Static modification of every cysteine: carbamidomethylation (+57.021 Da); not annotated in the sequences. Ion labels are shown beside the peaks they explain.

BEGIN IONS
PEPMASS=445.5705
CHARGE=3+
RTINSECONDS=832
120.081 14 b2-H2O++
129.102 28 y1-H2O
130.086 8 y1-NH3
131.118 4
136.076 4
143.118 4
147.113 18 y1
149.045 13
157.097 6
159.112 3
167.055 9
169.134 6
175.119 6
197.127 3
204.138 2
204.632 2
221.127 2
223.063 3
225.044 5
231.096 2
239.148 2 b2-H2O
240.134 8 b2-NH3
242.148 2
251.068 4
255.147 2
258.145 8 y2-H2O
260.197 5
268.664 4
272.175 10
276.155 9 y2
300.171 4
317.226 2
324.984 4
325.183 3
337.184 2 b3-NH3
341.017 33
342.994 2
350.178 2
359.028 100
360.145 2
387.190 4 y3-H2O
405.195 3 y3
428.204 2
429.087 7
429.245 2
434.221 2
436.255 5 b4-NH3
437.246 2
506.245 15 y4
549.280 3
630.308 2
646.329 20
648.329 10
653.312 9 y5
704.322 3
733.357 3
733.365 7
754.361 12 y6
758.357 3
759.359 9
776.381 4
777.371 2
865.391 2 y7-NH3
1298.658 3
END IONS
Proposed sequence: QKPVQTFTEEK
Chance of being right: 0.99
Mods: none; Molecular formula: C59H95N15O20; Calculated mass: 1333.6878 Da; Explained intensity: 30%; Bonds covered: 6 of 10; From protein: Tropomodulin-3 (TMOD3, Q9NYL9); Position in protein: 102-112; Organism: Homo sapiens

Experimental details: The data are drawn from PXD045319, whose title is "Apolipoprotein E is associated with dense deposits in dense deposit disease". Species of origin: Homo sapiens. Recorded for this sample: material: laser-microdissected glomeruli (FFPE kidney biopsy). Cleavage enzyme: trypsin.